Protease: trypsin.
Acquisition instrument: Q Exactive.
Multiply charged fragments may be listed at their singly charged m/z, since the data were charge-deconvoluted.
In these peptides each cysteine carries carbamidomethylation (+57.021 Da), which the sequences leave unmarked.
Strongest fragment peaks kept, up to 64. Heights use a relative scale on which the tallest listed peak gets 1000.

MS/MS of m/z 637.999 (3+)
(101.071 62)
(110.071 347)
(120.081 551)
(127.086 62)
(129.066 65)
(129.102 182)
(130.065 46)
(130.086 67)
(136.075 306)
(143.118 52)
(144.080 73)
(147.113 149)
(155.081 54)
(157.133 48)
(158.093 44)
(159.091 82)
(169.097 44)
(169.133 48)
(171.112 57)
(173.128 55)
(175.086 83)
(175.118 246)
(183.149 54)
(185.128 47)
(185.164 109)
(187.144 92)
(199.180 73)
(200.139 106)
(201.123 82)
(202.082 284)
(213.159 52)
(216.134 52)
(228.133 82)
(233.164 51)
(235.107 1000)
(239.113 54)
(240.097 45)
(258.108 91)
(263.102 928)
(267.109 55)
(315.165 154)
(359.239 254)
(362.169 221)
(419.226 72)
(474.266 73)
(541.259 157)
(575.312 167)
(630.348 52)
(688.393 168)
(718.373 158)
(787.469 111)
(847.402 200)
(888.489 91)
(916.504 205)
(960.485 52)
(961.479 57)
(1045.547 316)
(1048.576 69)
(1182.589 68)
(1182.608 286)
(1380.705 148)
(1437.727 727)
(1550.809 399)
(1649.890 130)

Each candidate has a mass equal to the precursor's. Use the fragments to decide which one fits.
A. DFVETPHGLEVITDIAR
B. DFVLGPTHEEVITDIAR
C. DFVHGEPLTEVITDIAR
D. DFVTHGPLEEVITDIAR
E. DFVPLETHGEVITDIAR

The answer is B.

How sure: 99%
Labelled peaks:
110.071  imm H
120.081  imm F
127.086  internal GP-CO
143.118  internal LG-CO
155.081  internal GP
157.133  internal IA-CO
158.093  y(1)-NH3+
171.112  internal LG
175.118  y(1)+
185.128  internal IA
185.164  internal VL-CO
213.159  internal VL
235.107  a(2)+
239.113  internal TH
263.102  b(2)+
267.109  internal HE
359.239  y(3)+
362.169  b(3)+
474.266  y(4)+
575.312  y(5)+
688.393  y(6)+
787.469  y(7)+
916.504  y(8)+
1045.547  y(9)+
1182.608  y(10)+
1380.705  y(12)+
1437.727  y(13)+
1550.809  y(14)+
1649.890  y(15)+